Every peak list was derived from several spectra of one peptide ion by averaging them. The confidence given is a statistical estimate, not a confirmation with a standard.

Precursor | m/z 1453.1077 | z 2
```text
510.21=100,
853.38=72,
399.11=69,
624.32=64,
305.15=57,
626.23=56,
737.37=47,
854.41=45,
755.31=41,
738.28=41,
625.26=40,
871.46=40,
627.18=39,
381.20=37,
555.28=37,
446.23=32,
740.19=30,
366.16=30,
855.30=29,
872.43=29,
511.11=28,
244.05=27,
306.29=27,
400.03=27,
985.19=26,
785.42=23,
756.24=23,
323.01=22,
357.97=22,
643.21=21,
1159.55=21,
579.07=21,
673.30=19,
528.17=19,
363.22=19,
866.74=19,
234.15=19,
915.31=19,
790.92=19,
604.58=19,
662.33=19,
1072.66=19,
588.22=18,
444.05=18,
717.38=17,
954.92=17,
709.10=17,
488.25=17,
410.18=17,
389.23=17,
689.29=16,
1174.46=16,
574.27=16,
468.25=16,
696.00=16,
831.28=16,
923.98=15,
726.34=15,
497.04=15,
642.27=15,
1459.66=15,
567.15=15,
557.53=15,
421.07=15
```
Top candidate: QS[Phospho]SMENISTPYQGSGVSSLSN[Deamidated]DSSFSK
Confidence: 50%
Other possibilities: QSS[Phospho]MENISTPYQGSGVSSLSN[Deamidated]DSSFSK, probability 40%
The peaks do not settle the modification site.
Assigned peaks, taking the likeliest candidate: b7-NH3 853.38 | b5-NH3 626.23 | b7-NH3 isotope 854.41 | y3 381.20 | y5 555.28 | b6-NH3 740.19 | b3-NH3 366.16 | y7 785.42 | b5 643.21 | y11 1159.55 | y3-H2O 363.22 | y2 234.15 | y10 1072.66 | y4 468.25 | b4-NH3 497.04 | y15 1459.66

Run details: The sample was obtained from Zea mays. Fragmentation used: HCD. The fragment scans are low resolution (about ±0.5 m/z).